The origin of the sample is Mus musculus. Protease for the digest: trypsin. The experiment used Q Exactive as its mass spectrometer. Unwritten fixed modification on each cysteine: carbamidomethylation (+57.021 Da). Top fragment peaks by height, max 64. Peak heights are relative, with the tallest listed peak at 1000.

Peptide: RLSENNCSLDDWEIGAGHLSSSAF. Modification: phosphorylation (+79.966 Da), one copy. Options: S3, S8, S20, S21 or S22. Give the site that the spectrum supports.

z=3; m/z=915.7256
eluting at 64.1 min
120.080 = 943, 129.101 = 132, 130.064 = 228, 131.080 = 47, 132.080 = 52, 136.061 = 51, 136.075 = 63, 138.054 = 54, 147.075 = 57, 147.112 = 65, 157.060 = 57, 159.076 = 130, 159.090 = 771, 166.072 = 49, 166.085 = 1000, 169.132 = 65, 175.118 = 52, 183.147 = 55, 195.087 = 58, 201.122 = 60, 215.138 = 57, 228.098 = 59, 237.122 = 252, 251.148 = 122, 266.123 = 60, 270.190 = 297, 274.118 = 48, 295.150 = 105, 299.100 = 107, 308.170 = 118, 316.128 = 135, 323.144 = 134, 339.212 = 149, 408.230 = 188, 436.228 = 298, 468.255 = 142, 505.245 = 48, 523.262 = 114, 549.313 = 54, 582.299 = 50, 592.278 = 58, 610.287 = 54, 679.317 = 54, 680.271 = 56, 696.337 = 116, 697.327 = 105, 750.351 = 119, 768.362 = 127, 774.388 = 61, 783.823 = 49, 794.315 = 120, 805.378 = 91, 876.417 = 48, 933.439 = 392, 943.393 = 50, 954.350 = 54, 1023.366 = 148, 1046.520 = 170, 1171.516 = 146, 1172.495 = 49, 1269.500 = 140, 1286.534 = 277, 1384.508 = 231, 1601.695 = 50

S3 carries the modification: RLS[Phospho]ENNCSLDDWEIGAGHLSSSAF. For b5 at 680.271, b6 at 794.315 and b7 at 954.350, S3 gives a match and placement on S8 gives none. Looking at y10 at 933.439, y11 at 1046.520 and b11 at 1384.508, the match is with S3, not with S20. Take y10 at 933.439, y11 at 1046.520 and b11 at 1384.508: this evidence fits S3 and not S21.

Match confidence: 0.99
Marked peaks:
- 166.085: y1
- 120.080: immonium F
- 159.090: immonium W
- 933.439: y10
- 270.190: b2
- 1286.534: b11-H3PO4
- 237.122: y2
- 1384.508: b11
- 1046.520: y11
- 339.212: b3-H3PO4
- 1023.366: b8-H2O
- 1171.516: b10-H3PO4
- 468.255: b4-H3PO4
- 1269.500: b10
- 316.128: int WE
- 323.144: int GAGH
- 159.076: int SA
- 251.148: int HL
- 794.315: b6
- 308.170: int GHL
- 696.337: b6-H3PO4
- 805.378: y8
- 266.123: int AGH
- 201.122: int SL
- 195.087: int GH
- 680.271: b5
- 954.350: b7
- 582.299: b5-H3PO4
- 943.393: b8-H3PO4
- 876.417: y9
- 131.080: int SA-CO